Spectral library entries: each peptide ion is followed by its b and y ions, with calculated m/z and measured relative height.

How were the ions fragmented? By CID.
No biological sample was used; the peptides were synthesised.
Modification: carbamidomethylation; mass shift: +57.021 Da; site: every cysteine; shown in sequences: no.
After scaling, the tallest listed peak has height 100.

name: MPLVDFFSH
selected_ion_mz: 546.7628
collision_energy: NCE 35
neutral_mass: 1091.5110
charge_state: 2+
mass: [156.077, 229.101, 243.109, 342.185, 376.174, 390.177, 432.716, 441.253, 481.243, 537.246, 556.280, 652.273, 703.348, 751.341, 850.417, 864.425, 937.449, 961.478]
i: [1, 4, 3, 22, 5, 3, 5, 10, 100, 21, 5, 47, 2, 43, 2, 30, 5, 25]
ann: ["y1+", "b2+", "y2+", "b3+", "y6++", "y3+", "y7++", "b4+", "y8++", "y4+", "b5+", "y5+", "b6+", "y6+", "b7+", "y7+", "b8+", "y8+"]

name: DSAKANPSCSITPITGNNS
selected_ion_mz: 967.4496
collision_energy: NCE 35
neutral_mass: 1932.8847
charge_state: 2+
mass: [391.157, 402.198, 466.201, 473.235, 492.205, 587.278, 605.289, 684.331, 702.342, 771.363, 772.375, 800.885, 803.389, 830.902, 857.907, 866.420, 909.936, 914.928, 916.473, 931.394, 1003.505, 1018.426, 1131.510, 1163.536, 1232.558, 1250.568, 1329.610, 1347.621, 1442.694, 1461.664, 1532.701, 1543.742, 1600.764]
i: [2, 1, 1, 3, 17, 22, 1, 8, 99, 5, 3, 1, 55, 3, 6, 5, 7, 22, 9, 14, 10, 3, 47, 5, 100, 2, 3, 27, 29, 4, 3, 8, 2]
ann: ["y4+", "b4+", "b9++", "b5+", "y5+", "b6+", "y6+", "b7+", "y7+", "b8+", "b15++", "b16++", "y8+", "y16++", "b17++", "y17++", "y18++", "b18++", "y9+", "b9+", "y10+", "b10+", "b11+", "y11+", "b12+", "y12+", "b13+", "y13+", "b14+", "y14+", "y15+", "b15+", "b16+"]

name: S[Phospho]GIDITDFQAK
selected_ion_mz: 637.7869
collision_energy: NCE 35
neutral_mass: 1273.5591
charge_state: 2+
mass: [218.150, 225.027, 304.656, 338.111, 346.208, 355.179, 411.721, 453.138, 469.235, 493.277, 525.777, 554.288, 566.222, 608.304, 667.270, 709.352, 782.297, 822.436, 929.365, 937.463, 1057.424, 1128.461]
i: [5, 2, 3, 39, 6, 15, 3, 29, 4, 15, 11, 3, 39, 39, 7, 100, 8, 17, 2, 83, 5, 7]
ann: ["y2+", "b2+", "y5++", "b3+", "y3+", "y6++", "y7++", "b4+", "y8++", "y4+", "y9++", "y10++", "b5+", "y5+", "b6+", "y6+", "b7+", "y7+", "b8+", "y8+", "b9+", "b10+"]

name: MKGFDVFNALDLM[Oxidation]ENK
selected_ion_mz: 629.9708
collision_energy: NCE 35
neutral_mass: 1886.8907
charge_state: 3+
mass: [195.603, 232.620, 260.143, 261.156, 290.133, 317.164, 325.663, 339.668, 383.176, 390.198, 413.202, 439.718, 464.233, 470.223, 475.237, 505.742, 532.258, 537.234, 562.284, 579.260, 605.792, 619.797, 650.318, 655.326, 676.339, 678.328, 712.840, 749.857, 765.345, 786.374, 814.378, 814.885, 825.396, 871.400, 878.429, 939.439, 949.466, 1010.476, 1123.560, 1238.587]
i: [2, 3, 3, 10, 2, 1, 3, 2, 4, 21, 3, 24, 3, 32, 18, 87, 5, 41, 98, 8, 19, 77, 33, 2, 37, 3, 3, 17, 100, 6, 22, 29, 3, 60, 47, 23, 15, 35, 4, 4]
ann: ["y3++", "b4++", "b2+", "y2+", "b5++", "b3+", "y5++", "b6++", "y6++", "y3+", "b7++", "y7++", "b4+", "b8++", "y8++", "b9++", "y9++", "y4+", "b10++", "b5+", "y10++", "b11++", "y5+", "y11++", "b12++", "b6+", "y12++", "b13++", "y6+", "y13++", "b14++", "y14++", "b7+", "b15++", "y7+", "b8+", "y8+", "b9+", "b10+", "b11+"]

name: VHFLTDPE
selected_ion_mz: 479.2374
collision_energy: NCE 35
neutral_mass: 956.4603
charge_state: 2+
mass: [148.060, 237.135, 245.113, 299.671, 357.184, 360.140, 384.203, 405.711, 429.703, 461.188, 497.287, 574.272, 598.335, 713.362, 721.340, 810.414]
i: [2, 4, 86, 6, 1, 19, 4, 6, 4, 29, 8, 2, 18, 100, 4, 7]
ann: ["y1+", "b2+", "y2+", "b5++", "b6++", "y3+", "b3+", "b7++", "y7++", "y4+", "b4+", "y5+", "b5+", "b6+", "y6+", "b7+"]

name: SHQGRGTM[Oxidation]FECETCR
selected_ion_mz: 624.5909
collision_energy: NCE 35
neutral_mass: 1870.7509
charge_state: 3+
mass: [225.098, 335.150, 353.157, 427.660, 436.197, 501.194, 509.730, 565.240, 566.279, 574.251, 654.266, 718.788, 724.349, 725.271, 731.797, 760.308, 769.312, 824.337, 849.327, 854.313, 871.384, 1001.382]
i: [19, 3, 4, 2, 9, 2, 5, 5, 3, 16, 3, 2, 1, 12, 1, 36, 2, 100, 3, 4, 2, 4]
ann: ["b2+", "y2+", "b3+", "y6++", "y3+", "y7++", "b9++", "y4+", "b5+", "b10++", "b11++", "b12++", "b7+", "y5+", "y11++", "y12++", "b13++", "y13++", "b14++", "y6+", "b8+", "y7+"]

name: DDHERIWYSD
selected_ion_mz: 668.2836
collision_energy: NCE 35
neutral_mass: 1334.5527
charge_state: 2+
mass: [221.077, 368.120, 383.678, 384.140, 420.206, 476.717, 497.163, 553.257, 558.249, 570.219, 601.765, 610.770, 653.264, 683.304, 766.348, 839.405, 952.427, 968.447, 1115.490, 1202.522]
i: [5, 4, 2, 14, 1, 22, 7, 45, 96, 9, 100, 23, 11, 2, 28, 9, 45, 11, 14, 2]
ann: ["y2+", "b3+", "b6++", "y3+", "y6++", "b7++", "b4+", "y8++", "b8++", "y4+", "b9++", "y9++", "b5+", "y5+", "b6+", "y6+", "b7+", "y7+", "b8+", "b9+"]

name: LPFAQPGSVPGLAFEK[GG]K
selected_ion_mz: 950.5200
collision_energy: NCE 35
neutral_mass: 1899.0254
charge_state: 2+
mass: [358.213, 389.251, 429.250, 518.293, 557.308, 654.361, 665.362, 672.370, 711.382, 736.399, 771.917, 798.414, 845.452, 849.483, 893.978, 897.483, 906.504, 1003.557, 1102.625, 1164.641, 1189.658, 1235.678, 1246.679, 1343.732, 1382.747, 1471.790, 1511.789, 1542.828, 1689.896]
i: [3, 6, 5, 2, 28, 2, 7, 10, 2, 9, 4, 3, 3, 2, 13, 21, 3, 68, 7, 3, 3, 3, 5, 100, 2, 2, 3, 3, 2]
ann: ["b3+", "y2+", "b4+", "y3+", "b5+", "b6+", "y4+", "y12++", "b7+", "y5+", "y14++", "b8+", "y15++", "y6+", "y16++", "b9+", "y7+", "y8+", "y9+", "b12+", "y10+", "b13+", "y11+", "y12+", "b14+", "y13+", "b15+", "y14+", "y15+"]